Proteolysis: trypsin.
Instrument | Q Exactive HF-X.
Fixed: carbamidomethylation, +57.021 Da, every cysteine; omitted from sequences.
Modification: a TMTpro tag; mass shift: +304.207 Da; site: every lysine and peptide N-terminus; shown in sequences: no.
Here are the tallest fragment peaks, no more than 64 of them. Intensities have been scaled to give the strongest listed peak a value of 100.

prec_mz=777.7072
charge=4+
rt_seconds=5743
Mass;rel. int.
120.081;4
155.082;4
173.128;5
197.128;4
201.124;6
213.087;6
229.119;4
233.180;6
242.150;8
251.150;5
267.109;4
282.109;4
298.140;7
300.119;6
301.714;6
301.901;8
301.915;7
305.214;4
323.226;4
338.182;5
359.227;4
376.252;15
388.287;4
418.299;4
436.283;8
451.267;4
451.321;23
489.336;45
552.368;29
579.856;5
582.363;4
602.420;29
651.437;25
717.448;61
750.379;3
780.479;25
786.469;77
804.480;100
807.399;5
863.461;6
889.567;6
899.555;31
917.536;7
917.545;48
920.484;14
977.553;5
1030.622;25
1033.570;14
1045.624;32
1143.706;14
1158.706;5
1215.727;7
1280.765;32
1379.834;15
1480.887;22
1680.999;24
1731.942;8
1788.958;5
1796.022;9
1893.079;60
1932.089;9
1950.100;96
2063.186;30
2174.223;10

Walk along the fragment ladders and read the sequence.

Neutral mass 3106.800 Da (precursor m/z 777.7072, 4+).

Start at 19.018 (water plus a proton) and follow the y series from the C-terminus:
y1 451.321: +432.303 = K(+304.21)
y2 552.368: +101.047 = T
y3 651.437: +99.069 = V
y4 780.479: +129.042 = E
y5 917.536: +137.057 = H
y6 1030.622: +113.086 = L/I
y7 1143.706: +113.084 = L/I
y8 1280.765: +137.059 = H
y9 1379.834: +99.069 = V
y10 1480.887: +101.053 = T
y12 1680.999: +200.112 = a gap that could be L/I + S, or T + V
y13 1796.022: +115.023 = D
y14 1893.079: +97.057 = P
y15 1950.100: +57.021 = G
y16 2063.186: +113.086 = L/I
Gap from the last y ion to MH+: 1044.62 = a stretch of undetermined residues

b ions read from the N-terminal end; the starting point is a proton (1.007):
b1 376.252: +375.245 = A with the terminal +304.21
b2 489.336: +113.084 = L/I
b3 602.420: +113.084 = L/I
b4 717.448: +115.028 = D
b5 804.480: +87.032 = S
b7 1045.624: +241.144 = a gap that could be L/I + Q
b8 1158.706: +113.082 = L/I
b9 1215.727: +57.021 = G

Reading, N- to C-terminus: ALLDS[241.144]LGPD[200.112]TVHLLHEVTK (unresolved stretches are given as masses). I and L are not distinguished.

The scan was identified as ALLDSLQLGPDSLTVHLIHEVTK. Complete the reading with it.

Gap 241.144 -> LQ (241.143)
Gap 200.112 -> SL (200.116)
Peptide mass: 3106.789 Da (calculated).

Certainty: confident, 99%
Fragment assignments: int. GP (155.082), int. SL-CO (173.128), int. SL (201.124), int. PD (213.087), int. LD (229.119), int. LQ (242.150), int. HL (251.150), int. HE (267.109), int. PDS-H2O (282.109), int. PDS (300.119), tag ion (305.214), int. TVH (338.182), b1 (376.252), int. LTVH (451.267), y1 (451.321), b2 (489.336), y2 (552.368), b3 (602.420), y3 (651.437), b4 (717.448), y4 (780.479), b5-H2O (786.469), b5 (804.480), b6-H2O (899.555), y5 (917.536), y6 (1030.622), b7 (1045.624), y7 (1143.706), b8 (1158.706), b9 (1215.727), y8 (1280.765), y9 (1379.834), y10 (1480.887), y12 (1680.999), y13 (1796.022), y14 (1893.079), y15-H2O (1932.089), y15 (1950.100), y16 (2063.186), b18-NH3 (2174.223)